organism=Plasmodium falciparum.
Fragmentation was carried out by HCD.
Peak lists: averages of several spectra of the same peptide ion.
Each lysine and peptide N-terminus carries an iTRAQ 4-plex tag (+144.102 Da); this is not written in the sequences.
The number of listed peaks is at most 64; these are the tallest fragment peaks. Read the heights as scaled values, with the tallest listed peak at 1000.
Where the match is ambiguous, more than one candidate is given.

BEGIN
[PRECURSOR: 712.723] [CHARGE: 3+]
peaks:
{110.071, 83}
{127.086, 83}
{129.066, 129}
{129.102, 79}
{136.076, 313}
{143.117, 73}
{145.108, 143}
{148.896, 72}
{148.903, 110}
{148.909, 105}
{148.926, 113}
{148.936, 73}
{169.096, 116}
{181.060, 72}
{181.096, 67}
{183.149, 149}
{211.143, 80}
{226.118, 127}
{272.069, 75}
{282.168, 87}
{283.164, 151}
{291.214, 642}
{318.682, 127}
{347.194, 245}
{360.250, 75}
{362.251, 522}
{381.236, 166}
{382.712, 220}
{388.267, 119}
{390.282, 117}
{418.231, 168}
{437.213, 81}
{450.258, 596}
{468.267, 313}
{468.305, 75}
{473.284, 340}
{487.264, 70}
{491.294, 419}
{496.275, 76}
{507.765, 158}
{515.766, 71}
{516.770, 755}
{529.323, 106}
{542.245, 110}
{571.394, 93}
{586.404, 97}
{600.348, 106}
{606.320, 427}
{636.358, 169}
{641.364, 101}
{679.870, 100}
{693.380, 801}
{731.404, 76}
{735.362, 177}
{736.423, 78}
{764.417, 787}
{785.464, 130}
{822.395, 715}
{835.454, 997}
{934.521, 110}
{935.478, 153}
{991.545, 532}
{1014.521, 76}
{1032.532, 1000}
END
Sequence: HVSPAGAAVGIPLSEDEAK
Conf.: near certain, 99%
Modified residues: only the fixed ones
Formula: C88[13C]6H154N24[15N]2O30
Calculated monoisotopic mass: 2135.1466 Da
Residues whose order the peaks leave open: none
Assigned peaks: imm(H) (110.07) | internal AG (129.07) | cleaved tag (145.11) | internal PA (169.10) | internal IP-CO (183.15) | internal IP (211.14) | internal PAG (226.12) | b1 (282.17) | b4^2+ (283.16) | y1 (291.21) | b5^2+ (318.68) | b6^2+ (347.19) | y2 (362.25) | b2 (381.24) | b7^2+ (382.71) | b8^2+ (418.23) | b3-H2O (450.26) | b3 (468.27) | y3-H2O (473.28) | y3 (491.29) | b10^2+ (496.28) | y8-H2O^2+ (507.77) | y8^2+ (516.77) | internal PLSED (542.25) | y4 (606.32) | b5 (636.36) | b6 (693.38) | y5 (735.36) | a7 (736.42) | b7 (764.42) | y6 (822.40) | b8 (835.45) | b9 (934.52) | y7 (935.48) | b10 (991.55) | y8-H2O (1014.52) | y8 (1032.53)